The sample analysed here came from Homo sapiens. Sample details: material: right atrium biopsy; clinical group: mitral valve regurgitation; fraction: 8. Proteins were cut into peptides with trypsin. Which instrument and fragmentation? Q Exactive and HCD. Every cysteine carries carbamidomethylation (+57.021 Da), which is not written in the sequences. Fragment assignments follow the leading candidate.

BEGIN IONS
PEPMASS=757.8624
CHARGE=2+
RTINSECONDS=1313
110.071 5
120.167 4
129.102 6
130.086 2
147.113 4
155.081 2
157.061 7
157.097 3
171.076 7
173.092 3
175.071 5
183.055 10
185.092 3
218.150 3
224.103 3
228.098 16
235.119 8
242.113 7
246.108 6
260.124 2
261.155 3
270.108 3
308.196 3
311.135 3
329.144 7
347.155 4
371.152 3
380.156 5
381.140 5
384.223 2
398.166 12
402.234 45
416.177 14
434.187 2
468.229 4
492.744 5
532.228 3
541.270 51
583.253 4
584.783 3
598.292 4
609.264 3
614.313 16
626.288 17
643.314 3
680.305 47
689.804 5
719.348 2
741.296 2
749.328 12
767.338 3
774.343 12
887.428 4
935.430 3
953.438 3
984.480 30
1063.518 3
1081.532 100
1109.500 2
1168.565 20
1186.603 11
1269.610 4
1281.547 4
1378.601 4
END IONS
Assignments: 147.113 [y1 +K], 218.150 [y2 +A], 402.234 [y4 +PS], 614.313 [y6 +PD], 774.343 [y7 +C], 887.428 [y8 +I], 984.480 [y9 +P], 492.744 [y9^2], 1081.532 [y10 +P], 541.270 [y10^2], 1168.565 [y11 +S], 584.783 [y11^2], 1269.610 [y12 +T], 175.071 [b2 +SS], 246.108 [b3 +A], 347.155 [b4 +T], 434.187 [b5 +S], 129.102 [y1-H2O], 130.086 [y1-NH3], 384.223 [y4-H2O], 1063.518 [y10-H2O], 157.061 [b2-H2O], 228.098 [b3-H2O], 329.144 [b4-H2O], 416.177 [b5-H2O], 155.081 [internal AT-H2O], 157.097 [internal SP-CO], 173.092 [internal AT], 185.092 [internal SP], 242.113 [internal SAT-H2O], 260.124 [internal SAT], 308.196 [internal PPI], 371.152 [internal DPSA], 468.229 [internal PPIC], 583.253 [internal PICPD], 680.305 [internal PPICPD]
Candidate: SSATSPPICPDPSAK
Estimated confidence: very strong, 99%
Competing matches: -
Molecular formula: C63H103N17O24S | Monoisotopic mass: 1513.7083 Da | Precursor mass error: +1.3 ppm | Source protein: Nascent polypeptide-associated complex subunit alpha, muscle-specific form (NACA, E9PAV3) | Position in protein: 1709-1723 | Residues the ladder does not order: P10-D11, P12-S13
Likely interfering peptide: HPGDFGADAQGAMNK, 2+, precursor 758.34. Ions: 235.119 [b2], 261.155 [y2], 719.348 [y7], 1109.500 [y11], 1281.547 [y13], 1378.601 [y14]